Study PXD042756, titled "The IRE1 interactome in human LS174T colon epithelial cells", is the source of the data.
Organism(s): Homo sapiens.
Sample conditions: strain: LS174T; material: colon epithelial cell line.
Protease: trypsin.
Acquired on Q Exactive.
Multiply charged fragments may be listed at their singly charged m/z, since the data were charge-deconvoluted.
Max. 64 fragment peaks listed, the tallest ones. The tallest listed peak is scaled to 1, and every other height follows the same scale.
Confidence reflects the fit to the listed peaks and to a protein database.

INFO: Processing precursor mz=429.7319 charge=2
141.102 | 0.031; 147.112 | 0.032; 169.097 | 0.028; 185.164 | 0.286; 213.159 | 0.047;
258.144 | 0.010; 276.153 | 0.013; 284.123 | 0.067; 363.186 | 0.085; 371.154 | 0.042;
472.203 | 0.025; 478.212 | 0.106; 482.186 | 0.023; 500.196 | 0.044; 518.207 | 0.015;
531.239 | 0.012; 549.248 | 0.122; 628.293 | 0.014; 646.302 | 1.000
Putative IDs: {"VIPADSEK": "firm"}
Chemical formula: C37H63N9O14
Theoretical neutral mass: 857.4494 Da
Explained intensity: 97%
Bond coverage: 6 of 7
Neutral mass: 857.449 Da
Specificity: one end was not made by the enzyme
Order not shown by the fragments: V1-I2
Peak annotations: {"y_1": 147.11, "y_2": 276.15, "y_3": 363.19, "y_4": 478.21, "y_5": 549.25, "y_6": 646.30, "b_2": 213.16, "y_2-H2O": 258.14, "y_5-H2O": 531.24, "y_6-H2O": 628.29, "a_2": 185.16, "internal PA-CO": 141.10, "internal PA": 169.10, "internal PAD": 284.12, "internal PADS": 371.15, "internal PADSE": 500.20}